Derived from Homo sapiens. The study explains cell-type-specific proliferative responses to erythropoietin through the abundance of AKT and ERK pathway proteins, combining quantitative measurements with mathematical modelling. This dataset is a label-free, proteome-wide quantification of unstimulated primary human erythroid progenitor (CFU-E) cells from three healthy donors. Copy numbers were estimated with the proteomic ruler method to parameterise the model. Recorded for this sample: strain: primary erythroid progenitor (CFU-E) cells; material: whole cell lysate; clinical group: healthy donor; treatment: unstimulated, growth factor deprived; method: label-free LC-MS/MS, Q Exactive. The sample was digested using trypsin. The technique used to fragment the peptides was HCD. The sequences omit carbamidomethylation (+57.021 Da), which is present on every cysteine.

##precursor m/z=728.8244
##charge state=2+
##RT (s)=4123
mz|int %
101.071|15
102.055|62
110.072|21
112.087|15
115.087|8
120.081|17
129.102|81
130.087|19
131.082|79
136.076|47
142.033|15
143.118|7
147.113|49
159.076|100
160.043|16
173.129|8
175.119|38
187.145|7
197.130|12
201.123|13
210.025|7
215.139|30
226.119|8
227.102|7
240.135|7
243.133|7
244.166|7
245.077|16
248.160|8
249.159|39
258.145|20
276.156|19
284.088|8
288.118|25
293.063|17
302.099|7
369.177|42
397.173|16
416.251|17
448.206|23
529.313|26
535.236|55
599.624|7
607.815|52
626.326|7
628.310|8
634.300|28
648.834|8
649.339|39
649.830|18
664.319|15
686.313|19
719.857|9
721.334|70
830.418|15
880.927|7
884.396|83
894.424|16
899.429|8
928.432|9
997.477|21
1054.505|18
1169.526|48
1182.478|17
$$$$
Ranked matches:
1) SAEN[Deamidated]GIYSVSGDEK (confident)
Chemical formula: C60H93N15O27
Calculated mass: 1455.6365 Da
Matched intensity: 56%
From protein: Sodium- and chloride-dependent creatine transporter 1 (SLC6A8, P48029)
Organism: Homo sapiens
Neutral mass: 1455.634 Da
Fragment matches: 102.06 (imm(E)), 129.10 (y1-H2O), 130.09 (y1-NH3), 131.08 (a2), 136.08 (imm(Y)), 147.11 (y1), 159.08 (b2), 245.08 (EN[Deamidated] internal), 258.15 (y2-H2O), 276.16 (y2), 284.09 (EN[Deamidated]G-H2O internal), 288.12 (b3), 302.10 (EN[Deamidated]G internal), 448.21 (y4), 535.24 (y5), 634.30 (y6), 721.33 (y7), 884.40 (y8), 997.48 (y9), 1054.51 (y10), 1169.53 (y11)